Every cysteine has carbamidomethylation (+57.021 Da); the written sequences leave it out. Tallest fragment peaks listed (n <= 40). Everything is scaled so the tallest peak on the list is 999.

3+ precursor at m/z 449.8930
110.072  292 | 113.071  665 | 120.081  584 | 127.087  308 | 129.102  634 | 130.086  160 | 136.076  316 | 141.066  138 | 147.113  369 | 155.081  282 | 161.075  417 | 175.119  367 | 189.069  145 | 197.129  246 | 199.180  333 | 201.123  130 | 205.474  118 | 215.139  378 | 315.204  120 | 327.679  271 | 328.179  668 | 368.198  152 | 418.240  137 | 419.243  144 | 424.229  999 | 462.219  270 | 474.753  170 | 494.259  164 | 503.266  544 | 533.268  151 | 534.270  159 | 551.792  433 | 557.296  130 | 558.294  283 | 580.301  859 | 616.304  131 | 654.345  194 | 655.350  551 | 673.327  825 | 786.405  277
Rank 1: IWIFDGPTGEGR
Confidence: fairly confident, 90%
Other possibilities: n/a
Modifications: none
Elemental formula: C62H90N16O18
Calculated monoisotopic mass: 1346.6619 Da
Precursor mass error: -3.5 ppm
Share of listed intensity explained: 14%
Bonds covered: 3 of 11
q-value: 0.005
Taxon: Homo sapiens
Fragment matches:
120.081	imm(F)
175.119	y1
616.304	y6
673.327	y7

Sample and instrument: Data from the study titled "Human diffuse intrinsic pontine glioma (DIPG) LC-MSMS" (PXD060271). Taxonomy: Homo sapiens. The protease here was trypsin. Data were collected with HCD fragmentation on Q Exactive HF.